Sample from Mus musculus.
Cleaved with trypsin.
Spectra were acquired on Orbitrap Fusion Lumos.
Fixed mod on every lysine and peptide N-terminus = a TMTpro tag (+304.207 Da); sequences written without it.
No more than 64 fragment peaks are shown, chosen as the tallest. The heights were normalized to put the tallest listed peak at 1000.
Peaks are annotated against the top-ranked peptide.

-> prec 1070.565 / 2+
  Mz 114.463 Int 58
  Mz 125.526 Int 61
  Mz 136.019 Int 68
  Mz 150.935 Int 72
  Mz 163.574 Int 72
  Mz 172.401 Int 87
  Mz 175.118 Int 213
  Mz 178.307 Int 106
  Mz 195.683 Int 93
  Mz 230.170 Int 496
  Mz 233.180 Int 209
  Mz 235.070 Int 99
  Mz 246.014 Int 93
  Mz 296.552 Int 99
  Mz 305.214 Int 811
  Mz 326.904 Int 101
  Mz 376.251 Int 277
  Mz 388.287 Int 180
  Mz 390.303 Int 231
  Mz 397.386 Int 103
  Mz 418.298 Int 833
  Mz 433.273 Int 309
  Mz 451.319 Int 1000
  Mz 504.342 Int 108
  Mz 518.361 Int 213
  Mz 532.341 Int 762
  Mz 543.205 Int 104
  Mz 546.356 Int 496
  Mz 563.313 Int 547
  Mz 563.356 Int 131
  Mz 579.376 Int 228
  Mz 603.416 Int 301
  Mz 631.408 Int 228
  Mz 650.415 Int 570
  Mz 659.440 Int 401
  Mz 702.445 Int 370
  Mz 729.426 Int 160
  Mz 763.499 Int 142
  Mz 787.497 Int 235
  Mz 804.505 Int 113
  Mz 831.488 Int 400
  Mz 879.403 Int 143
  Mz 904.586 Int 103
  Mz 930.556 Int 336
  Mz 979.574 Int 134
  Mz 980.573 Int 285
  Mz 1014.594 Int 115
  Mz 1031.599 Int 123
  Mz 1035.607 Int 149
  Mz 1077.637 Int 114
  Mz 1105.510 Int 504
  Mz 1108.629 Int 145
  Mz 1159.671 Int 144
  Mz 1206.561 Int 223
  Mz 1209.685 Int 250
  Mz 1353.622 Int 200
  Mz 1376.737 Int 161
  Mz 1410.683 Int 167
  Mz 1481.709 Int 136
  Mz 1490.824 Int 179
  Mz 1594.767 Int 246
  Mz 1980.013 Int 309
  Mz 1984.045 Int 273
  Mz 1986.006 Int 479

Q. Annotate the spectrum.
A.
m/z 175.118: y1
m/z 563.313: y5
m/z 1105.510: y10
m/z 1206.561: y11
m/z 1353.622: y12
m/z 1594.767: y14
m/z 376.251: b1
m/z 433.273: b2
m/z 546.356: b3
m/z 659.440: b4
m/z 787.497: b5
m/z 1035.607: b7
m/z 518.361: a3
m/z 543.205: int(PENSD)
m/z 305.214: tag ion

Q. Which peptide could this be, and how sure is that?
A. {"AGILQFTPENSDSTLSR": "very high, 99%"}

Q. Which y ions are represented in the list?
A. y1, y5, y10, y11, y12 and y14.

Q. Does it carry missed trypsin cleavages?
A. None present.